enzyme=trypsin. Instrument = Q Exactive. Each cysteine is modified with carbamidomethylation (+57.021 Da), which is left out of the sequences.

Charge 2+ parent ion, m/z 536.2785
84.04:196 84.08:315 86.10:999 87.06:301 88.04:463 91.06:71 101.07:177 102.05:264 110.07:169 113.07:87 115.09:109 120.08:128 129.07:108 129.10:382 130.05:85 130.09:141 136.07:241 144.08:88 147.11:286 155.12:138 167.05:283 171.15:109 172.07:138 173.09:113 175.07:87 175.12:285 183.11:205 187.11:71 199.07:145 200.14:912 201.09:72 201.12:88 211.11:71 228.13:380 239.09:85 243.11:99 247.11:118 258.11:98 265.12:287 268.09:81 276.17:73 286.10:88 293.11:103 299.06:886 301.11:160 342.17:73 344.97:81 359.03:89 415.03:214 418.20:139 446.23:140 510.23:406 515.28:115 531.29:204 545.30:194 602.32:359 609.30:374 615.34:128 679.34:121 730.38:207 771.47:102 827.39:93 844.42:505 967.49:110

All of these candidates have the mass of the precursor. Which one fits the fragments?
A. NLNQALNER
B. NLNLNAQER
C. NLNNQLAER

NLNQALNER, option A.

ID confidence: confident
Peak labels: imm(E-18) at 84.04 | imm(L/I) at 86.10 | a(1) at 87.06 | imm(Q) at 101.07 | imm(E) at 102.05 | y(1) at 175.12 | a(2) at 200.14 | b(2)-17 at 211.11 | b(2) at 228.13 | b(3) at 342.17 | y(3) at 418.20 | y(4) at 531.29 | y(5) at 602.32 | y(6) at 730.38 | y(7)-17 at 827.39 | y(7) at 844.42